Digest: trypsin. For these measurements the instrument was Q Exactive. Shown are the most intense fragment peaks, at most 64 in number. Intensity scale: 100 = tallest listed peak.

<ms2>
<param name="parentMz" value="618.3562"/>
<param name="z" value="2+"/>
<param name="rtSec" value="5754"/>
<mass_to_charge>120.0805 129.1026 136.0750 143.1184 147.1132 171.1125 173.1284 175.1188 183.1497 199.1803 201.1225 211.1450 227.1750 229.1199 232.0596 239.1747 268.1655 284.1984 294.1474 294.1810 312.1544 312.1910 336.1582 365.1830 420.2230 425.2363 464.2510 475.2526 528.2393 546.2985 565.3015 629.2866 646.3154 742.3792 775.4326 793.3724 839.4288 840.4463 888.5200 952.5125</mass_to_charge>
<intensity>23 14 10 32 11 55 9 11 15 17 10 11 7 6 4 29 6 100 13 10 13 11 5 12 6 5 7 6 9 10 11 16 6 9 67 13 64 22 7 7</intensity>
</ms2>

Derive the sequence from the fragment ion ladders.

With m/z 618.3562 and charge 2+, the precursor has a neutral mass of 1234.698 Da.

y ladder from the C-terminus, baseline water + proton = 19.018:
y1 147.1132: +128.0954 = K
y2 294.1474: +147.0342 = M(+15.99)
y3 365.1830: +71.0356 = A
y4 528.2393: +163.0563 = Y
y5 629.2866: +101.0473 = T
y6 742.3792: +113.0926 = L/I
y7 839.4288: +97.0496 = P
y8 952.5125: +113.0837 = L/I
The last y ion falls 283.19 short of MH+, which corresponds to a gap, not read here

The b-ion series, read from the N-terminus, with a start of 1.007 (one proton):
b2 171.1125: +170.1052 = a gap consistent with A + V, or G + L/I
b3 284.1984: +113.0859 = L/I

These steps get as far as {170.1052}LLPLTYAM(+15.99)K, leaving the gaps open. L stands for leucine or isoleucine, which have the same mass.

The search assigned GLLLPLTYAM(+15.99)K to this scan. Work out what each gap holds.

GL accounts for the 170.1052 gap (calc. 170.106).
The peptide's calculated mass is 1234.700 Da.

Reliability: firm, 99%
Annotated peaks:
y1-H2O 129.1026
immonium Y 136.0750
a2 143.1184
y1 147.1132
b2 171.1125
int LP-CO 183.1497
int LL-CO 199.1803
int LP 211.1450
int LL 227.1750
b3 284.1984
y2 294.1474
int PLT-H2O 294.1810
int PLT 312.1910
y3 365.1830
y7++ 420.2230
y4-CH4SO 464.2510
int PLTY 475.2526
y4 528.2393
y5 629.2866
y6 742.3792
y7-CH4SO 775.4326
y7 839.4288
y8-CH4SO 888.5200
y8 952.5125